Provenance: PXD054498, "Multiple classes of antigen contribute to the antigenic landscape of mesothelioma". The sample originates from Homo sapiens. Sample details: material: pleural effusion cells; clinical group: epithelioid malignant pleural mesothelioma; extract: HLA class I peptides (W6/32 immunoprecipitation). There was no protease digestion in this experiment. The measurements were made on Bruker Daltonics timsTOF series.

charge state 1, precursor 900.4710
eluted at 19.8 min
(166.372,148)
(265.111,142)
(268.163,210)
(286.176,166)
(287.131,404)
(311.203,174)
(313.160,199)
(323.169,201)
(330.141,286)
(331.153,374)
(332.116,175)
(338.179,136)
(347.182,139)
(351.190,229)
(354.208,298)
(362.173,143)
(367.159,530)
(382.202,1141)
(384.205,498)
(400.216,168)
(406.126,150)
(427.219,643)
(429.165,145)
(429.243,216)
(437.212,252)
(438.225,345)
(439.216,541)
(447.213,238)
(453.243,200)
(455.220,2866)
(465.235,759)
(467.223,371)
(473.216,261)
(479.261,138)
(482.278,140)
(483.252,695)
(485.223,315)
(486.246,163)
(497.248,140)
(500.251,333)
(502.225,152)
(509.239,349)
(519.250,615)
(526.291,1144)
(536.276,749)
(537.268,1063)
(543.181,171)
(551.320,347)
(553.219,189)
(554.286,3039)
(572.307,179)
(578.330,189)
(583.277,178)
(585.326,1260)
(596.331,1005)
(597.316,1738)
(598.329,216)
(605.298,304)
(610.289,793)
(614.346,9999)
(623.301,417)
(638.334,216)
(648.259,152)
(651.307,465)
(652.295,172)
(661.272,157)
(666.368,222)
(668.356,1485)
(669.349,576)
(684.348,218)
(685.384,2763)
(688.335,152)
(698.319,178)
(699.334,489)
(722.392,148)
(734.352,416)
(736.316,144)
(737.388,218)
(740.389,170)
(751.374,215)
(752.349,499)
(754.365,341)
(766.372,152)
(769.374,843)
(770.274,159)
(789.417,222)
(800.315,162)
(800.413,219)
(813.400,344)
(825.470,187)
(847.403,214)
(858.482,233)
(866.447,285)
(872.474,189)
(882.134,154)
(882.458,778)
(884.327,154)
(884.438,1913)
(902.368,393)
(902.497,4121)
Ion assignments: 347.182 [y3+ +NTL]; 614.346 [y6+ +PAV]; 685.384 [y7+ +A]; 287.131 [b3+ +SQA]; 455.220 [b5+ +PA]; 554.286 [b6+ +V]; 769.374 [b8+ +NT]; 596.331 [y6-H2O+]; 597.316 [y6-NH3+]; 668.356 [y7-NH3+]; 367.159 [b4-NH3+]; 437.212 [b5-H2O+]; 536.276 [b6-H2O+]; 537.268 [b6-NH3+]; 651.307 [b7-NH3+]; 751.374 [b8-H2O+]; 752.349 [b8-NH3+]; 427.219 [a5+]; 526.291 [a6+]; 882.458 [p-H2O+]; 268.163 [int(PAV)]; 382.202 [int(PAVN)]; 483.252 [int(PAVNT)]; 598.329 [y6-NH3+ isotope]; 669.349 [y7-NH3+ isotope]
Suggested sequence: SQAPAVNTL
Estimated confidence: 0.99
Mass error: -8.4 ppm
Backbone bonds with an ion: 5 of 8
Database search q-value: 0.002
Protein: Nuclear pore complex protein Nup214 (NUP214, P35658)
Position in protein: 1103-1111
Protein's organism: Homo sapiens
Observed mass: 899.464 Da
Residues the ladder does not order: S1-Q2, P4-A5, N7-T8